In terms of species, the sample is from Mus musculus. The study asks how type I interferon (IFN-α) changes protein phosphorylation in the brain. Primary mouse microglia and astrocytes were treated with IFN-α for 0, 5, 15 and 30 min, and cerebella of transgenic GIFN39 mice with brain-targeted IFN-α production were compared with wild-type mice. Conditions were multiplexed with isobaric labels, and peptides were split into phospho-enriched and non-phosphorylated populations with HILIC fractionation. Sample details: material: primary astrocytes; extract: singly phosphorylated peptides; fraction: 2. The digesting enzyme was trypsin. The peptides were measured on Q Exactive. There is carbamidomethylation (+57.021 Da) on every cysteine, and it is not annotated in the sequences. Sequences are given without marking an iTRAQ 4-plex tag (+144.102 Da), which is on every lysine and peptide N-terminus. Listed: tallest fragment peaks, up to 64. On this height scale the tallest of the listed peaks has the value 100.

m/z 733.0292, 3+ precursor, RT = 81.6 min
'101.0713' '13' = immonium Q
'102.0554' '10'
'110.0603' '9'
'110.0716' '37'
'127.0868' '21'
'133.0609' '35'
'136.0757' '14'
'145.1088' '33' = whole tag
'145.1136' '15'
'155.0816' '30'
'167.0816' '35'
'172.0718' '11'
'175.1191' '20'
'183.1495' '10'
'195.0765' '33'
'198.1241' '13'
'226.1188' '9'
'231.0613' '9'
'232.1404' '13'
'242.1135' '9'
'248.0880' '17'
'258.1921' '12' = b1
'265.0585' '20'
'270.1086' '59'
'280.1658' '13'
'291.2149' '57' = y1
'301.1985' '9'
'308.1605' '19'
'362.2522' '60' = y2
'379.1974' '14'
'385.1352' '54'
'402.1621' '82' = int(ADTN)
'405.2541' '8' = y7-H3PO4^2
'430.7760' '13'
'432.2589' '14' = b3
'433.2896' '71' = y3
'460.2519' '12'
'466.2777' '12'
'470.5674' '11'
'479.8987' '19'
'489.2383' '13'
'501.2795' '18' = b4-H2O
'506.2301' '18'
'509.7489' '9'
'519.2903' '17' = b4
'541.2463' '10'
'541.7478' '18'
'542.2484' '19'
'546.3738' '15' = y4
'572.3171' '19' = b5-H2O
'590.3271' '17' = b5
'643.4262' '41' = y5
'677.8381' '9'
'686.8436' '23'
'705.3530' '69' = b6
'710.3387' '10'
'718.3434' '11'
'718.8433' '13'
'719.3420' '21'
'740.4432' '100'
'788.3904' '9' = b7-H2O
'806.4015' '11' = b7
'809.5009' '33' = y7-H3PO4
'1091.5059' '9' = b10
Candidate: LSSSADTNGNAQPS[+79.9663]PLAAK (confidence 0.99)
PTMs: phosphorylation on S14 | Molecular formula: C83[13C]6H150N25[15N]2O35P | Backbone bonds with an ion: 12 of 18 | Source protein: Sorbin and SH3 domain-containing protein 1 (Sorbs1, Q62417) | Protein's organism: Mus musculus | Neutral mass: 2196.066 Da | Residues the ladder does not order: N8-N10, A11-S14